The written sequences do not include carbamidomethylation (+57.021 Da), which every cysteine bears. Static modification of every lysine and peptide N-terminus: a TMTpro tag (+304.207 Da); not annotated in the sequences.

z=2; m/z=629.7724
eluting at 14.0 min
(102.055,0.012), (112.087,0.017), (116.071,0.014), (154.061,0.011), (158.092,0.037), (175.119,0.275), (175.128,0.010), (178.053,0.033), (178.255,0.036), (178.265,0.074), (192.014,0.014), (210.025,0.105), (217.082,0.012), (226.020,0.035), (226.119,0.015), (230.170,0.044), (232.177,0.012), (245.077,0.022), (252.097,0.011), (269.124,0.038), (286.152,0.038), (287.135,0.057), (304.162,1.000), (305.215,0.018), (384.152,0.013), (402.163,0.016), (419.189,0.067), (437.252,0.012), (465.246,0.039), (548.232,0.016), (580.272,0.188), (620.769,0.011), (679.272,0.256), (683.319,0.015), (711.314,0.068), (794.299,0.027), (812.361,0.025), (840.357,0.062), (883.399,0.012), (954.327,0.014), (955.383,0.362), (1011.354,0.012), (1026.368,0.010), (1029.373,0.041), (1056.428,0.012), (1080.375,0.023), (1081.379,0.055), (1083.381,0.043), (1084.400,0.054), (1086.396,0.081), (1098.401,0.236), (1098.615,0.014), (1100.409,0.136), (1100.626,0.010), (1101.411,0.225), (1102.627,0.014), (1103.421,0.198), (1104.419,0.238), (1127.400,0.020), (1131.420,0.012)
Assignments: 304.16 is y2+; 955.38 is b5+; 175.12 is y1+; 679.27 is y5+; 580.27 is b2+; 711.31 is b3+; 419.19 is y3+; 840.36 is b4+; 287.14 is y2-NH3+; 465.25 is b1+; 286.15 is y2-H2O+; 158.09 is y1-NH3+; 794.30 is y6+; 812.36 is a4+; 245.08 is internal ED; 305.22 is intact tag; 112.09 is immonium R-NH3; 402.16 is y3-NH3+; 548.23 is y4+; 683.32 is a3+; 217.08 is internal ED-CO; 102.06 is immonium E; 437.25 is a1+; 620.77 is p-H2O++
Proposed sequence: CDMEDER
Confidence in the match: confident, 99%
Theoretical neutral mass: 1257.5290 Da; Mass error: +1.0 ppm; Share of listed intensity explained: 58%; Measured neutral mass: 1257.530 Da; Order not shown by the fragments: none

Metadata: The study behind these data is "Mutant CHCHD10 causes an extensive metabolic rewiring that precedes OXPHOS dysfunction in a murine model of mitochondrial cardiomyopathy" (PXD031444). Source species: Mus musculus. Experimental condition: material: heart. Peptides were generated by digestion with trypsin. Which instrument and fragmentation? Orbitrap Fusion Lumos and HCD.